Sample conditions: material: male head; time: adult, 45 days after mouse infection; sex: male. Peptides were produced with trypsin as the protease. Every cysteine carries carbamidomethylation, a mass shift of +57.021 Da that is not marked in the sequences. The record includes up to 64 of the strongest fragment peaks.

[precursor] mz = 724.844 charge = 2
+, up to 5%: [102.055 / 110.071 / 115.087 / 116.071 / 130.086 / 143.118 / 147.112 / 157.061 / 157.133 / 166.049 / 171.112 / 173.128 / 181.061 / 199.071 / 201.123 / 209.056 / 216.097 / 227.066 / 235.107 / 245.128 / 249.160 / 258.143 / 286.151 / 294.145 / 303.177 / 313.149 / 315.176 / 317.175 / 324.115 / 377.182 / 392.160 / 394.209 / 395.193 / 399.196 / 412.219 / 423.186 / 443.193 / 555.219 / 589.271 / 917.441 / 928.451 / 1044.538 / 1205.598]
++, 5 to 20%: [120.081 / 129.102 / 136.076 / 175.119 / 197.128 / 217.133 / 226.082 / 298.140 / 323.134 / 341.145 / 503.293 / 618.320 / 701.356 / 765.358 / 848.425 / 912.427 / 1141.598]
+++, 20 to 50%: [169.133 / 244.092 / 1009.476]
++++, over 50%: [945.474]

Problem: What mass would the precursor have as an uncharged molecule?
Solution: Mass (neutral) 1447.673 Da, computed as (m/z − 1.00728) × 2.

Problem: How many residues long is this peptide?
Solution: Its length is 12 residues.

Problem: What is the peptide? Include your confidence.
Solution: ENPVPFM[+15.9949]DSIQR
Certainty: 0.99
Other candidates: none

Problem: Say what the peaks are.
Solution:
  945.474 y8-CH4SO
  1009.476 y8
  244.092 b2
  169.133 PV-CO internal
  503.293 y4
  226.082 b2-H2O
  341.145 b3
  175.119 y1
  1141.598 y10-CH4SO
  217.133 PF-CO internal
  618.320 y5
  848.425 y7-CH4SO
  120.081 F immonium
  765.358 y6
  197.128 PV internal
  323.134 b3-H2O
  912.427 y7
  701.356 y6-CH4SO
  201.123 SI internal
  102.055 a1
  245.128 PF internal
  216.097 a2
  423.186 b4-NH3
  286.151 y2-NH3
  1205.598 y10
  313.149 a3
  227.066 b2-NH3
  173.128 SI-CO internal
  392.160 PFM[+15.9949] internal
  303.177 y2